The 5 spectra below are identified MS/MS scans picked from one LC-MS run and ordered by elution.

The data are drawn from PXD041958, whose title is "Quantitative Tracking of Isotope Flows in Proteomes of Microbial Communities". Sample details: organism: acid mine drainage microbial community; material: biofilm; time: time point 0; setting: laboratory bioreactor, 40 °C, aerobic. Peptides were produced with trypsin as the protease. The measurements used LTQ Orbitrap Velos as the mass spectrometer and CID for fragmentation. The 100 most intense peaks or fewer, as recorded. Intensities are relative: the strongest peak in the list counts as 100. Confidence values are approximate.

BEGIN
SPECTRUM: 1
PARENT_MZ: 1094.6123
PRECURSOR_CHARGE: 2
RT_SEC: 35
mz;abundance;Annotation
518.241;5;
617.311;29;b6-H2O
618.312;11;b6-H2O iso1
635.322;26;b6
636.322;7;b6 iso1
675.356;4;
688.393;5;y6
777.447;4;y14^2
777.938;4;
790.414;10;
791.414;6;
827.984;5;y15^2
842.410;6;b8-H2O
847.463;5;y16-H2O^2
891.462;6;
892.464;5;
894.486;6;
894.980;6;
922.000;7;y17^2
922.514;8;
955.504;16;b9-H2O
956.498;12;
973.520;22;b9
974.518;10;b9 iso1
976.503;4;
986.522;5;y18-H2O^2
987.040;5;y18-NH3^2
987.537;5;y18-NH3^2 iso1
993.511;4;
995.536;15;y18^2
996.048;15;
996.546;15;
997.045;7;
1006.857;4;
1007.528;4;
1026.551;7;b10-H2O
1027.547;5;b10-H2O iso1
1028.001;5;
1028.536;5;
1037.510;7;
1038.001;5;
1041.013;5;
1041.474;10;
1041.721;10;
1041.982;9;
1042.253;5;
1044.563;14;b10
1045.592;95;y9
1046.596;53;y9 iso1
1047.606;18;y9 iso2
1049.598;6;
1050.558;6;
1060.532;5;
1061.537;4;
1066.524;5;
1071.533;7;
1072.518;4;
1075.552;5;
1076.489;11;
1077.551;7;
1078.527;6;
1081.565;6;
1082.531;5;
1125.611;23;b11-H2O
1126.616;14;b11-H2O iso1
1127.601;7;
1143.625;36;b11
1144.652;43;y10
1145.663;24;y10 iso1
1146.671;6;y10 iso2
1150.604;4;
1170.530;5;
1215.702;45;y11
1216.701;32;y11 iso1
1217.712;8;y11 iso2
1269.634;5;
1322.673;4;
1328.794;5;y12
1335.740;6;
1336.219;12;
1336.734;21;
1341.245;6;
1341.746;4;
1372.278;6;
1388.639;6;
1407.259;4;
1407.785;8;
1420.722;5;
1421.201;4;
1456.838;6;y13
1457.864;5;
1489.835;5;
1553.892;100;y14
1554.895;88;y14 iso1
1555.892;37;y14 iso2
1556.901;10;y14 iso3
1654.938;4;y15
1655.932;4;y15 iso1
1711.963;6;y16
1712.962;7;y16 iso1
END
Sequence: VVFMGTPQIAVPFLEALVEK
Confidence: 0.99
Precursor error: +4.0 ppm
Neutral mass: 2187.210 Da
Residues whose order the peaks leave open: P12-L14, E15-K20

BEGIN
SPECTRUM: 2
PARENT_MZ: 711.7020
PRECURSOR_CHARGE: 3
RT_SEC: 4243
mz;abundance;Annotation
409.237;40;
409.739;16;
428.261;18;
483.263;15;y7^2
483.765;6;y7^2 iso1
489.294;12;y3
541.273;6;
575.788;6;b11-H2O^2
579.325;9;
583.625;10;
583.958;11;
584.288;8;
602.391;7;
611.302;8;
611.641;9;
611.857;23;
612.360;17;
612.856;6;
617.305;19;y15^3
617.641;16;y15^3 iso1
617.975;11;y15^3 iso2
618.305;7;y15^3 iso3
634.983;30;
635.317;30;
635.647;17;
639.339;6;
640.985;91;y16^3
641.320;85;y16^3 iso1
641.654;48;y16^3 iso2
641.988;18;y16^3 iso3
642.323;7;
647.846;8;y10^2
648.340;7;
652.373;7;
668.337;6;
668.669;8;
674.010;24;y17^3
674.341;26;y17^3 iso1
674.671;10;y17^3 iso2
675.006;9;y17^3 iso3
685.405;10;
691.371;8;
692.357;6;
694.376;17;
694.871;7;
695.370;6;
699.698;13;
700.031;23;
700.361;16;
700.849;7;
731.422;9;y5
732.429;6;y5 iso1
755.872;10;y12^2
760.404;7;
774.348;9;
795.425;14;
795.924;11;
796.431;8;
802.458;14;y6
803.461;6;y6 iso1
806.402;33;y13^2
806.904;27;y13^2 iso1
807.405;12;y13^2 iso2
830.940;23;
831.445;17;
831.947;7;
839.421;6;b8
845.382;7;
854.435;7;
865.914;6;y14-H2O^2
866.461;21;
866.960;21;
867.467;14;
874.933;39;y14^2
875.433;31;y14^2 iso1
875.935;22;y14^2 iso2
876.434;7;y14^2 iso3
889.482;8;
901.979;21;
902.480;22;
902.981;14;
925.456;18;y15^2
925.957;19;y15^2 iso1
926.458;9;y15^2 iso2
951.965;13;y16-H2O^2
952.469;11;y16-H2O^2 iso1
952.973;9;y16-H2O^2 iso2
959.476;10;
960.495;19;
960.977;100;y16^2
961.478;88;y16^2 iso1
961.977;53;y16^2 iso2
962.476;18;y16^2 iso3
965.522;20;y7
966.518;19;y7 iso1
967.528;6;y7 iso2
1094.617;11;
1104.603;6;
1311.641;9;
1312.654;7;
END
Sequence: IVATHTTDETVYAELWKR
Confidence: 0.99
Precursor error: -2.8 ppm
Neutral mass: 2132.084 Da
Residues whose order the peaks leave open: T7-D8, E9-V11, E14-L15, W16-R18

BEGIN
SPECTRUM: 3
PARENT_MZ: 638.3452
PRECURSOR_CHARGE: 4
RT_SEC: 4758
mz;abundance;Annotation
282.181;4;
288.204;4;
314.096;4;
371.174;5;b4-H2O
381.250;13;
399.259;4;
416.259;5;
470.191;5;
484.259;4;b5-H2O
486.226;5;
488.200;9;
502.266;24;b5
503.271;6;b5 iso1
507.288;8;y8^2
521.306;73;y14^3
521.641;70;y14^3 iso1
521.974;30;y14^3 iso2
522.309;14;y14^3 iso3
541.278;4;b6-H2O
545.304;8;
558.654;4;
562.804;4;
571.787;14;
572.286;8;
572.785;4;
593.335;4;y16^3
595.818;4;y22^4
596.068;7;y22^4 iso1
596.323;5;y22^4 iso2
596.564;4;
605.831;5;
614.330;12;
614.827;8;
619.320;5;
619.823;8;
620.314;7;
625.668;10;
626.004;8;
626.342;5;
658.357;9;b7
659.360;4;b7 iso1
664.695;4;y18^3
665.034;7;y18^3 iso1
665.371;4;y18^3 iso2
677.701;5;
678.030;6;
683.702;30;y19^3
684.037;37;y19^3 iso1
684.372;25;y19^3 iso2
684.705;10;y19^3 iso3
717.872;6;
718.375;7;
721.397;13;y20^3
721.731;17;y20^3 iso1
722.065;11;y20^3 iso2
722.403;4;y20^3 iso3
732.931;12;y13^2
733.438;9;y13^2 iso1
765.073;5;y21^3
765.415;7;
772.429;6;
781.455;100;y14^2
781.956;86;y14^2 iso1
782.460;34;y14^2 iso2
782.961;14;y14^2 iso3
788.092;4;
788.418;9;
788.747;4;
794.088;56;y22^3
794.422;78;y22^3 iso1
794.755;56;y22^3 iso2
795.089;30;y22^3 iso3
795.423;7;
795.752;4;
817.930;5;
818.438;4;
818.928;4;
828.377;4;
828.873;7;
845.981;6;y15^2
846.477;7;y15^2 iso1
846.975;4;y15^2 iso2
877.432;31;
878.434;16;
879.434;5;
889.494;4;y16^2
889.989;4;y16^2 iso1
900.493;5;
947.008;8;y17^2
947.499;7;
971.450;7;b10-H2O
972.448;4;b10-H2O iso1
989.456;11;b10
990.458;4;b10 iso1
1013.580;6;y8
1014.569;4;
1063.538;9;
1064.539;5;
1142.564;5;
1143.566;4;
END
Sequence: AVSMIGVDSEPPAAVLEEIRKNPK
Confidence: 0.90
Precursor error: -0.2 ppm
Neutral mass: 2549.352 Da
Residues whose order the peaks leave open: A1-V2, P12-L16, E17-K24

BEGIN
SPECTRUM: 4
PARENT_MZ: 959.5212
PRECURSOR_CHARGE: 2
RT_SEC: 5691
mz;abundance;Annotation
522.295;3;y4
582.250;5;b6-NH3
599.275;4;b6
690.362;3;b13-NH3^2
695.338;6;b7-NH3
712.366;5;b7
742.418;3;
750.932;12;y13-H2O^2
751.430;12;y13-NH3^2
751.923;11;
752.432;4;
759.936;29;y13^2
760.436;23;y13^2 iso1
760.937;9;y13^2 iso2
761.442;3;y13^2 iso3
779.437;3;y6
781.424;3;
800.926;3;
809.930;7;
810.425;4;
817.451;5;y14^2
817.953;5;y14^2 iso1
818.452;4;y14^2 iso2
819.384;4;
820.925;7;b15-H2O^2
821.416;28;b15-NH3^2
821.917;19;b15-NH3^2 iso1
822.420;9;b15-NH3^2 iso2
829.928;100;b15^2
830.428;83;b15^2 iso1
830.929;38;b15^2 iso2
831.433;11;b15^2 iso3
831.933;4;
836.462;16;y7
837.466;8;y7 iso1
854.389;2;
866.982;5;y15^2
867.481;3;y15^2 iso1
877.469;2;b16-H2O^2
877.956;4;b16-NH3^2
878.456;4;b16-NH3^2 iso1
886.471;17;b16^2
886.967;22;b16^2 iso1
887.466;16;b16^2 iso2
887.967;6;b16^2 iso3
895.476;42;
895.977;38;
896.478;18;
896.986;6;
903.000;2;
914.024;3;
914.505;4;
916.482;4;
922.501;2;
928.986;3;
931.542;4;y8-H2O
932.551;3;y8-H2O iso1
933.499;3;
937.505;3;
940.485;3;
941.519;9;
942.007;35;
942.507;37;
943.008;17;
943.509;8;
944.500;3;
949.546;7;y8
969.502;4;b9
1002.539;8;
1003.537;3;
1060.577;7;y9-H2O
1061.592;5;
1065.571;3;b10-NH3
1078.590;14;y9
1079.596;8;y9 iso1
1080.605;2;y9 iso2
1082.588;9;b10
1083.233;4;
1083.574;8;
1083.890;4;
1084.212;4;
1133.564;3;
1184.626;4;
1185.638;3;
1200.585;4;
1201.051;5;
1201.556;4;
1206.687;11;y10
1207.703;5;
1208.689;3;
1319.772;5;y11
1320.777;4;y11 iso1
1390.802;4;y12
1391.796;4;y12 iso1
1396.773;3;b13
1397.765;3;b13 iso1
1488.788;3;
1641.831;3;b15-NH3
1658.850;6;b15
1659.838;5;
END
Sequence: NAVDQALKEIGTRFDLK
Confidence: 0.99
Precursor error: -2.2 ppm
Neutral mass: 1917.028 Da
Residues whose order the peaks leave open: N1-A2, T12-R13, F14-D15

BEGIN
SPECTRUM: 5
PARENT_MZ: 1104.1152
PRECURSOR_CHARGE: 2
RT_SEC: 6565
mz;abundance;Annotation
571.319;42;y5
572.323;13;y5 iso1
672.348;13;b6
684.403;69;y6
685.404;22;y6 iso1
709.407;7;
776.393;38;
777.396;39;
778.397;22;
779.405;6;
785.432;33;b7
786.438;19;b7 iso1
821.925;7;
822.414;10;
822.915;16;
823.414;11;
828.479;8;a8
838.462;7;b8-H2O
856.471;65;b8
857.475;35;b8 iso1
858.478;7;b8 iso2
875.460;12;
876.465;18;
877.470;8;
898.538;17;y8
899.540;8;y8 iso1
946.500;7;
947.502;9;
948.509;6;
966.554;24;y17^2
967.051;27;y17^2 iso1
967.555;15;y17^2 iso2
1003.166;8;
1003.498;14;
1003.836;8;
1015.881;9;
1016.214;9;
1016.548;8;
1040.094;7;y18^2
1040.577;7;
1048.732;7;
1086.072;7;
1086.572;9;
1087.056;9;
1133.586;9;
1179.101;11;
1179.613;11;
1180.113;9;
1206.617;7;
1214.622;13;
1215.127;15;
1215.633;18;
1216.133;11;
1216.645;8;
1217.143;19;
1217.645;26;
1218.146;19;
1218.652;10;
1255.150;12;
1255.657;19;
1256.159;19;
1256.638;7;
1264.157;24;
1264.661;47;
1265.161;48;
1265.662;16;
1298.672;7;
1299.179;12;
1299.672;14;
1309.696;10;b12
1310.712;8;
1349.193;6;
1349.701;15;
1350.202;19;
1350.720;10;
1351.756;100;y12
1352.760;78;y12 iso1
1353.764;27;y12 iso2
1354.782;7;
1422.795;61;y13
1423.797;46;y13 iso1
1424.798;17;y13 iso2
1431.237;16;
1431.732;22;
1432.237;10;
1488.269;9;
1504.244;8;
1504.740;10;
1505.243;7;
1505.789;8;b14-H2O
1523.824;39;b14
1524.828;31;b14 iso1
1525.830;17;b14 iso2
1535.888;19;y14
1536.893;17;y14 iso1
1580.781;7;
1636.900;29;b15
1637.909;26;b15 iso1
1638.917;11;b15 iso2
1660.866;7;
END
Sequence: GAFPLWLAPEQVTILPIADR
Confidence: 0.99
Precursor error: +0.4 ppm
Neutral mass: 2206.216 Da
Residues whose order the peaks leave open: G1-A2, P4-W6, P9-V12, T13-I14, P16-R20